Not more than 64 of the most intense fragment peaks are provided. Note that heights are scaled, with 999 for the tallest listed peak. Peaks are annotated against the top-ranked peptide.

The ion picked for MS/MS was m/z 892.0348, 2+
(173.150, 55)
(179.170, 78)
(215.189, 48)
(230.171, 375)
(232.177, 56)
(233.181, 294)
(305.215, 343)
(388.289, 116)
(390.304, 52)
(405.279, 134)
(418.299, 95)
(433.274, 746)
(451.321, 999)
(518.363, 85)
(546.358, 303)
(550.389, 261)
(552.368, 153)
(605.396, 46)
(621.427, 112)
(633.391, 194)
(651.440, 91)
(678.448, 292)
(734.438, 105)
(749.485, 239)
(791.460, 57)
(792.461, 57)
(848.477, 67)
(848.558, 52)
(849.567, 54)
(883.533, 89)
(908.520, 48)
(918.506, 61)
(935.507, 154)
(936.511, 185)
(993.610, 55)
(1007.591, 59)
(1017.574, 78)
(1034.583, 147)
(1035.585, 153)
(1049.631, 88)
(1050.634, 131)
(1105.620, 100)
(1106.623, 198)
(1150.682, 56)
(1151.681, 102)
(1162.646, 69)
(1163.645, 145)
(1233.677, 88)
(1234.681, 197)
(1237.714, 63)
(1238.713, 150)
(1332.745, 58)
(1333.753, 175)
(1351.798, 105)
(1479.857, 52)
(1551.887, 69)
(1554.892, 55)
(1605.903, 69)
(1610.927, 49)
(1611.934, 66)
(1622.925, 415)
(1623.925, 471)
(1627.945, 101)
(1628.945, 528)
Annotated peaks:
mz,ion
451.32,y1 +K[TMTpro]
550.39,y2 +V
621.43,y3 +A
678.45,y4 +G
749.49,y5 +A
848.56,y6 +V
1049.63,y9 +GGS
1150.68,y10 +T
1237.71,y11 +S
433.27,b1 +[TMTpro]-Q
546.36,b2 +L
633.39,b3 +S
734.44,b4 +T
791.46,b5 +G
848.48,b6 +G
935.51,b7 +S
1034.58,b8 +V
1105.62,b9 +A
1162.65,b10 +G
1233.68,b11 +A
1332.75,b12 +V
405.28,a1
518.36,a2
605.40,a3
305.22,whole tag
792.46,b5+i
849.57,y6+i
1035.59,b8+i
Sequence: [TMTpro]-QLSTGGSVAGAVK[TMTpro]
Match probability: 99%
Modifications: a TMTpro tag on the N-terminus and a TMTpro tag on K13 | Molecular formula: C65[13C]14H137N17[15N]4O24 | Precursor error: +3.0 ppm | Explained intensity: 50% | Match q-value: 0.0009 | Source protein: Histone deacetylase 2 (HDAC2, Q92769) | Position in protein: 112-124 | Neutral mass: 1782.055 Da | Peptide ends: one end was not made by the enzyme | Order taken from the database: none

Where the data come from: The sample was taken from Homo sapiens. Thermal proteome profiling of 20 childhood B cell precursor acute lymphoblastic leukemia cell lines was used to detect functional proteoform groups from peptide melting curves and to link proteoform thermal stability to drug sensitivity. Each TMTpro 16-plex set combines eight heating temperatures (41–63 °C) of two cell lines and was deeply fractionated by HiRIEF before LC-MS/MS. The proteins underwent trypsin digestion. Spectra were recorded on Q Exactive HF using HCD fragmentation.